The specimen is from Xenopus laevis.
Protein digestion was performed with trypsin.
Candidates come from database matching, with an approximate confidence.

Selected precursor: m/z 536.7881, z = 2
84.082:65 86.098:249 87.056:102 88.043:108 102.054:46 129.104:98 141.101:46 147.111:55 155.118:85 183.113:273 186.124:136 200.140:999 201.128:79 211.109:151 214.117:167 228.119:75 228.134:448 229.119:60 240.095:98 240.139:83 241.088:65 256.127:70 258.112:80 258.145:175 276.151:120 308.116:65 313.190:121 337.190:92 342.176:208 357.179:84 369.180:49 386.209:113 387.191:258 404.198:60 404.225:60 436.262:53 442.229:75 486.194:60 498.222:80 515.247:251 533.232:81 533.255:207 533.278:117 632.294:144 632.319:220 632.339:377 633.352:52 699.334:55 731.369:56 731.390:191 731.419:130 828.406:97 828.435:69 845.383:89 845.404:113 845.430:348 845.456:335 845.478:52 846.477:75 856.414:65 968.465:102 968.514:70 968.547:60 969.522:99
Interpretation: NLNVVEQEK (confident)
Chemical formula: C45H77N13O17
Error: +5.2 ppm
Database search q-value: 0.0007
Measured neutral mass: 1071.562 Da
Residues the ladder does not order: N1-L2, E6-Q7
Interpreted peaks: 84.082 [immonium K-NH3] | 86.098 [immonium L/I] | 87.056 [a(1)] | 102.054 [immonium E] | 129.104 [y(1)-H2O] | 147.111 [y(1)] | 186.124 [internal NV-CO] | 200.140 [a(2)] | 211.109 [b(2)-NH3] | 214.117 [internal NV] | 228.134 [b(2)] | 229.119 [internal VE] | 258.145 [y(2)-H2O] | 276.151 [y(2)] | 313.190 [internal NVV] | 342.176 [b(3)] | 357.179 [internal VEQ] | 386.209 [y(3)-H2O] | 387.191 [y(3)-NH3] | 442.229 [internal NVVE] | 515.247 [y(4)-H2O] | 533.255 [y(4)] | 632.319 [y(5)] | 731.390 [y(6)] | 828.406 [y(7)-NH3] | 845.430 [y(7)]